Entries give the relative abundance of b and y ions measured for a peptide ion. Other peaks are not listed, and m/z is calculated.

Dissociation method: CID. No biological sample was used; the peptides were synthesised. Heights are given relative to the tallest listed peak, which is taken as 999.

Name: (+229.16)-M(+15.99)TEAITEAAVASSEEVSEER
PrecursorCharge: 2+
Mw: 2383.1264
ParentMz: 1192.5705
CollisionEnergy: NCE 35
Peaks
619.305, 166 <y5>
678.333, 166 <b4>
748.347, 166 <y6>
791.417, 333 <b5>
964.422, 333 <y8>
1021.507, 333 <b7>
1051.454, 666 <y9>
1092.544, 333 <b8>
1122.491, 999 <y10>
1163.582, 500 <b9>
1221.559, 500 <y11>
1262.650, 333 <b10>
1292.596, 500 <y12>
1333.687, 166 <b11>
1363.634, 666 <y13>
1492.676, 333 <y14>
1593.724, 833 <y15>
1706.808, 166 <y16>
1777.845, 333 <y17>

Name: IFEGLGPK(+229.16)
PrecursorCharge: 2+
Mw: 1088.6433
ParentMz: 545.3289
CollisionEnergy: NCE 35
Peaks
261.160, 90 <b2>
376.276, 210 <y1>
390.202, 80 <b3>
415.253, 130 <y6²⁺>
447.224, 230 <b4>
473.328, 699 <y2>
488.787, 120 <y7²⁺>
530.350, 999 <y3>
560.308, 300 <b5>
617.329, 270 <b6>
643.434, 70 <y4>
700.456, 170 <y5>
714.382, 50 <b7>
829.498, 100 <y6>

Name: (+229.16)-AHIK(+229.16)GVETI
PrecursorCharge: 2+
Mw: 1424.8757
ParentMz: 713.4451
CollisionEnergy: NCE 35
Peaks
301.207, 100 <b1>
438.266, 140 <b2>
454.808, 290 <b4²⁺>
483.318, 200 <b5²⁺>
518.282, 20 <y5>
532.853, 460 <b6²⁺>
551.350, 110 <b3>
563.345, 50 <y8²⁺>
597.374, 999 <b7²⁺>
647.898, 170 <b8²⁺>
875.540, 210 <y6>
908.608, 20 <b4>
988.624, 120 <y7>
1064.698, 20 <b6>
1125.683, 140 <y8>

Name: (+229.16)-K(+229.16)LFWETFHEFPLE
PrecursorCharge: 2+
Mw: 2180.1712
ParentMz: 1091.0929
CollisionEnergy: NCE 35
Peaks
358.197, 20 <y3>
505.266, 40 <y4>
587.428, 40 <b1>
632.379, 60 <b6²⁺>
700.512, 20 <b2>
705.913, 120 <b7²⁺>
771.367, 40 <y6>
774.442, 310 <b8²⁺>
838.964, 999 <b9²⁺>
847.581, 40 <b3>
912.498, 679 <b10²⁺>
918.436, 10 <y7>
961.024, 80 <b11²⁺>
1017.566, 220 <b12²⁺>
1019.483, 20 <y8>
1033.660, 40 <b4>
1162.703, 90 <b5>
1263.750, 60 <b6>
1334.605, 10 <y10>
1410.819, 120 <b7>
1547.877, 40 <b8>
1594.758, 10 <y12>
1676.920, 70 <b9>
1823.989, 30 <b10>

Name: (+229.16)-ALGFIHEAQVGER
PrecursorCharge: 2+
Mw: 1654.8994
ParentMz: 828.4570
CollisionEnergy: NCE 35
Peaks
301.207, 400 <b1>
330.177, 22 <y6²⁺>
361.183, 111 <y3>
414.291, 355 <b2>
434.766, 89 <b6²⁺>
460.251, 211 <y4>
463.228, 67 <y8²⁺>
471.313, 377 <b3>
499.287, 155 <b7²⁺>
519.770, 55 <y9²⁺>
534.806, 166 <b8²⁺>
588.310, 122 <y5>
593.304, 22 <y10²⁺>
598.835, 455 <b9²⁺>
618.381, 766 <b4>
621.815, 33 <y11²⁺>
648.369, 255 <b10²⁺>
659.347, 943 <y6>
676.880, 122 <b11²⁺>
678.357, 144 <y12²⁺>
731.465, 855 <b5>
741.401, 189 <b12²⁺>
788.390, 488 <y7>
868.524, 322 <b6>
925.449, 999 <y8>
997.567, 621 <b7>
1038.533, 566 <y9>
1068.604, 155 <b8>
1185.601, 311 <y10>
1196.662, 155 <b9>
1242.623, 855 <y11>
1295.731, 111 <b10>
1352.752, 22 <b11>
1355.707, 444 <y12>
1481.795, 355 <b12>

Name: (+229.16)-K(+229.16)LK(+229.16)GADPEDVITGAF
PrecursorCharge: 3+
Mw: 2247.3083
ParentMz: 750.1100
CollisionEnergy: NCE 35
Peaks
237.123, 12 <y2>
395.193, 36 <y4>
508.277, 24 <y5>
529.389, 48 <b3²⁺>
593.418, 24 <b5²⁺>
607.345, 12 <y6>
650.931, 999 <b6²⁺>
700.512, 12 <b2>
763.979, 36 <b8²⁺>
821.493, 178 <b9²⁺>
871.027, 393 <b10²⁺>
927.569, 690 <b11²⁺>
948.467, 131 <y9>
978.093, 131 <b12²⁺>
1006.603, 155 <b13²⁺>
1042.122, 131 <b14²⁺>
1300.856, 12 <b6>

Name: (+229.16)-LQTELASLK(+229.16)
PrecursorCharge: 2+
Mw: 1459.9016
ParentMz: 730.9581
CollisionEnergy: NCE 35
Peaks
343.254, 500 <b1>
376.276, 789 <y1>
471.313, 549 <b2>
489.360, 350 <y2>
559.835, 30 <y8²⁺>
572.361, 270 <b3>
576.392, 839 <y3>
647.429, 909 <y4>
701.403, 999 <b4>
760.513, 779 <y5>
814.487, 789 <b5>
885.524, 749 <b6>
889.556, 410 <y6>
972.556, 410 <b7>
990.603, 729 <y7>
1085.640, 160 <b8>
1118.662, 569 <y8>

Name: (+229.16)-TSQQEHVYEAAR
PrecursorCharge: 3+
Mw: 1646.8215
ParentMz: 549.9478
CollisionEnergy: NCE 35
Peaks
175.119, 70 <y1>
223.622, 10 <y4²⁺>
246.156, 20 <y2>
317.193, 150 <y3>
331.218, 40 <b1>
354.687, 30 <y6²⁺>
418.250, 60 <b2>
423.217, 400 <y7²⁺>
446.236, 120 <y4>
470.738, 999 <b6²⁺>
487.738, 90 <y8²⁺>
520.272, 529 <b7²⁺>
546.308, 20 <b3>
601.804, 100 <b8²⁺>
609.299, 979 <y5>
615.797, 20 <y10²⁺>
659.313, 40 <y11²⁺>
666.325, 260 <b9²⁺>
674.367, 170 <b4>
701.844, 170 <b10²⁺>
708.367, 659 <y6>
737.362, 120 <b11²⁺>
803.410, 440 <b5>
845.426, 150 <y7>
940.469, 30 <b6>
974.469, 40 <y8>

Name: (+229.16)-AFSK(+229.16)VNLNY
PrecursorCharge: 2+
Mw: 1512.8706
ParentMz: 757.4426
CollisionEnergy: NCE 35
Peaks
301.207, 50 <b1>
446.786, 80 <b4²⁺>
448.276, 40 <b2>
496.321, 110 <b5²⁺>
535.308, 30 <b3>
553.342, 310 <b6²⁺>
609.884, 410 <b7²⁺>
666.906, 999 <b8²⁺>
892.566, 40 <b4>
979.577, 20 <y6>
991.634, 40 <b5>
1066.609, 60 <y7>
1105.677, 30 <b6>
1213.678, 70 <y8>
1218.761, 10 <b7>